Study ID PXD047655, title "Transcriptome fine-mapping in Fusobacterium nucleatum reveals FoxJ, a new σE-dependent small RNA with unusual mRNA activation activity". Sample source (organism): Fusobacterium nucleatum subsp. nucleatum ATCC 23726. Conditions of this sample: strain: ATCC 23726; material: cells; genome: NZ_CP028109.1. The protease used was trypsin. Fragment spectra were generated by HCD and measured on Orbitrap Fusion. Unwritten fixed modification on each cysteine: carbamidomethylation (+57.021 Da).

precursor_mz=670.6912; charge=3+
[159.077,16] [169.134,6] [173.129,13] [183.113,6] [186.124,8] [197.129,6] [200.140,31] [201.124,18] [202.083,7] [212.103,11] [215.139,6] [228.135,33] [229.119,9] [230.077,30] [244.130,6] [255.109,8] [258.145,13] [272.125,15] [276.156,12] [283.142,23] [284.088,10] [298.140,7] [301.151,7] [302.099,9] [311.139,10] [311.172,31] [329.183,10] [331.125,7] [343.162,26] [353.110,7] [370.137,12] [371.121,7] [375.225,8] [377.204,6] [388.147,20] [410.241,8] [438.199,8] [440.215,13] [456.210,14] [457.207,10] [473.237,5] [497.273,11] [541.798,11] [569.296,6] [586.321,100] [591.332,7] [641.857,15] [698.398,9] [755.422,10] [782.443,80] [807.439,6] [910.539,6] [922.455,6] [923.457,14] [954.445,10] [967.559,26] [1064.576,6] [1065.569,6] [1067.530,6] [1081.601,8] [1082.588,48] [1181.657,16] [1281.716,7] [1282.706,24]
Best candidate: GTNDINITVN[Deamidated]GKPVPNVEK
ID confidence: 0.99
Other contenders: nothing close
Mods: deamidation on N10; Molecular formula: C86H144N24O31; Calculated monoisotopic mass: 2009.0429 Da; Mass error: +4.4 ppm; Matched intensity: 82%; Backbone bonds with an ion: 13 of 18; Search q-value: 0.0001; From protein: Fusobacterium outer membrane protein family (HMPREF0397_1154, D5RD69); Species: Fusobacterium nucleatum; Precursor neutral mass: 2009.052 Da; Order not shown by the fragments: G1-T2, N3-D4, P13-V14, P15-N16, E18-K19
Labelled peaks: {"y5+": 586.321, "y7+": 782.443, "y10+": 1082.588, "internal-IN": 228.135, "internal-IN-CO": 200.140, "internal-VPN": 311.172, "internal-ND": 230.077, "y9+": 967.559, "internal-NDI": 343.162, "y12+": 1282.706, "b4+": 388.147, "internal-TV": 201.124, "y11+": 1181.657, "b2+": 159.077, "y12++": 641.857, "internal-VN[Deamidated]G": 272.125, "internal-TV-CO": 173.129, "y2-H2O+": 258.145, "internal-PNVE": 440.215, "y2+": 276.156, "b4-H2O+": 370.137, "y10++": 541.798, "internal-PN": 212.103, "internal-NIT": 329.183, "y14++": 755.422, "internal-NDIN": 457.207, "internal-DI": 229.119, "y13++": 698.398, "internal-VPNV": 410.241, "b3-H2O+": 255.109, "internal-GK": 186.124, "y3+": 375.225, "internal-N[Deamidated]GK": 301.151, "internal-ND-CO": 202.083, "b4-NH3+": 371.121, "y11++": 591.332, "internal-TND": 331.125, "internal-TV-H2O": 183.113, "y10-NH3+": 1065.569, "y5-NH3+": 569.296, "y10-H2O+": 1064.576, "internal-PV-CO": 169.134, "y8+": 910.539, "internal-PV": 197.129, "internal-IT": 215.139}